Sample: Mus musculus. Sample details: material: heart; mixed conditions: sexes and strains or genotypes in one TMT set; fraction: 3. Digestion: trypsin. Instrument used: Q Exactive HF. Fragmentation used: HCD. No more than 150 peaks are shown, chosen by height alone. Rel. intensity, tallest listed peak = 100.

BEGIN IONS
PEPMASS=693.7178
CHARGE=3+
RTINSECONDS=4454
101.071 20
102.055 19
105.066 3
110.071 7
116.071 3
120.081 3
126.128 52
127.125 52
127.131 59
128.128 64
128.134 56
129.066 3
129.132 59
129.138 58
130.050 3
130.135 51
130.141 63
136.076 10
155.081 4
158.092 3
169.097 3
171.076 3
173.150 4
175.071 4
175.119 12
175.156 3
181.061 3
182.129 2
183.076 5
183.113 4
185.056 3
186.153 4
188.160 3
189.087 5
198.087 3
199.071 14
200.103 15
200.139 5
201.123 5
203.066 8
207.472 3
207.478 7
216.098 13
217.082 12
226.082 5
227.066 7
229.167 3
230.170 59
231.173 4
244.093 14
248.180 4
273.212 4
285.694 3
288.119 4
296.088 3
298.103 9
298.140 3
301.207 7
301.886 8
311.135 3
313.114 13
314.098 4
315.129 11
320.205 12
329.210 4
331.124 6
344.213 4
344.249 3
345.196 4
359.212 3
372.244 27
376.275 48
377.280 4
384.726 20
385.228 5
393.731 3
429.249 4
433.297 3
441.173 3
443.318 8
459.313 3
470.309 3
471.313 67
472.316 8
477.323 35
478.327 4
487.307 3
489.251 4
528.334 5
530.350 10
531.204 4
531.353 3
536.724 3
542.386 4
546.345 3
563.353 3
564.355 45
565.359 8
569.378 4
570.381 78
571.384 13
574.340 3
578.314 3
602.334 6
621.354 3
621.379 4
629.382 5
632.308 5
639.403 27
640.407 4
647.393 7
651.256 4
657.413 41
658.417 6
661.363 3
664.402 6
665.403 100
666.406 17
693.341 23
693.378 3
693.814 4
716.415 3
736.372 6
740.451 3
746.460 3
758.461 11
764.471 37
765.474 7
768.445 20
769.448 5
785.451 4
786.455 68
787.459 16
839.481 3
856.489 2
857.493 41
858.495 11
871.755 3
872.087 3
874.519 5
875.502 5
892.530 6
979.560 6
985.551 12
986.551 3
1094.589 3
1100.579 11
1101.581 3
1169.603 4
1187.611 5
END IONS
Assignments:
376.275 → y1
477.323 → y2
564.355 → y3
665.403 → y4
764.471 → y5
892.530 → y6
979.560 → y7
1094.589 → y8
301.207 → b1
372.244 → b2
471.313 → b3
570.381 → b4
657.413 → b5
786.455 → b6
857.493 → b7
985.551 → b8
1100.579 → b9
1187.611 → b10
459.313 → y2-H2O
546.345 → y3-H2O
647.393 → y4-H2O
746.460 → y5-H2O
874.519 → y6-H2O
875.502 → y6-NH3
639.403 → b5-H2O
768.445 → b6-H2O
839.481 → b7-H2O
1169.603 → b10-H2O
273.212 → a1
344.249 → a2
443.318 → a3
542.386 → a4
758.461 → a6
171.076 → internal TS-H2O
175.071 → internal DS-CO
183.113 → internal VT-H2O
185.056 → internal DS-H2O
189.087 → internal TS
198.087 → internal SQ-H2O
199.071 → internal SE-H2O
200.103 → internal AQ
201.123 → internal VT
203.066 → internal DS
216.098 → internal SQ
217.082 → internal SE
244.093 → internal QD
288.119 → internal SEA
313.114 → internal QDS-H2O
315.129 → internal AQD
331.124 → internal QDS
101.071 → imm(Q)
102.055 → imm(E)
230.170 → intact tag
126.128 → tag reporter
127.125 → tag reporter
127.131 → tag reporter
128.128 → tag reporter
128.134 → tag reporter
129.132 → tag reporter
129.138 → tag reporter
130.135 → tag reporter
130.141 → tag reporter
231.173 → intact tag M+1
377.280 → y1 M+1
472.316 → b3 M+1
478.327 → y2 M+1
565.359 → y3 M+1
571.384 → b4 M+1
640.407 → b5-H2O M+1
658.417 → b5 M+1
666.406 → y4 M+1
765.474 → y5 M+1
769.448 → b6-H2O M+1
787.459 → b6 M+1
858.495 → b7 M+1
986.551 → b8 M+1
1101.581 → b9 M+1
Proposed sequence: [+229.1629]-AAVVSEAQDSQVTSTK[+229.1629], probability 99%
Modified residues: a TMT 6/10/11-plex tag on the N-terminus and a TMT 6/10/11-plex tag on K16
Formula: C82[13C]8H153N21[15N]2O32
Intensity explained: 83%